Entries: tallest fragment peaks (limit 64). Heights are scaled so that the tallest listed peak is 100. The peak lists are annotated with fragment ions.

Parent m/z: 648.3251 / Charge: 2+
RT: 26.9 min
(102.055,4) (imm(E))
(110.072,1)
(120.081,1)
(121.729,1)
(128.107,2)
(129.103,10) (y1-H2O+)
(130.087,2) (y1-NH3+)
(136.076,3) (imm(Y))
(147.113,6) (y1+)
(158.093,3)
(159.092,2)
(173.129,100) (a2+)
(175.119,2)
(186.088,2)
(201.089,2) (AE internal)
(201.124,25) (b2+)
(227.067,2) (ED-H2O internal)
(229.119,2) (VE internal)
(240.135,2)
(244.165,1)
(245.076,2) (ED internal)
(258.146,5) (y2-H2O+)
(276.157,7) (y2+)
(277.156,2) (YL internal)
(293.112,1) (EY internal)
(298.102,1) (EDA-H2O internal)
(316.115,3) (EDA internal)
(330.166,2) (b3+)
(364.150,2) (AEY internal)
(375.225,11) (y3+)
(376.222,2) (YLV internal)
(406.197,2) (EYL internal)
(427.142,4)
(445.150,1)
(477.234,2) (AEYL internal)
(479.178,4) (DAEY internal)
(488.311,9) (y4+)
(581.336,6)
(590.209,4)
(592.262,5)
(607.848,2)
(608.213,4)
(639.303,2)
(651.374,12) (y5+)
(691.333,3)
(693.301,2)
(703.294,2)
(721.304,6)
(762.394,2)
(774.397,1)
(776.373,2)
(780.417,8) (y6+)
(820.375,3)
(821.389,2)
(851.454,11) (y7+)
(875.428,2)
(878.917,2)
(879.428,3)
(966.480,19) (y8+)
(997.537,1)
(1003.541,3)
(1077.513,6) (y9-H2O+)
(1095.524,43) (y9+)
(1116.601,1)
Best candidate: SIEDAEYLVEK - firm
PTMs: none
Elemental formula: C57H90N12O22
Monoisotopic mass: 1294.6293 Da
Precursor mass error: +4.9 ppm
Backbone bonds with an ion: 9 of 10
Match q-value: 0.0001
Source protein: 1-(5-phosphoribosyl)-5-[(5-phosphoribosylamino)methylideneamino] imidazole-4-carboxamide isomerase (hisA, P62357)
Location: 85-95

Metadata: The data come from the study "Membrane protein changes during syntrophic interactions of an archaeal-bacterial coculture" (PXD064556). Species in the dataset: Nitratidesulfovibrio vulgaris str. Hildenborough and Methanococcus maripaludis S2. Sample conditions: treatment: monoculture; material: whole cells; medium: CCMA medium, anaerobic, 37 °C; time: stationary phase. Protein cleavage by trypsin. MS2 spectra: HCD, acquired on Orbitrap Exploris 480.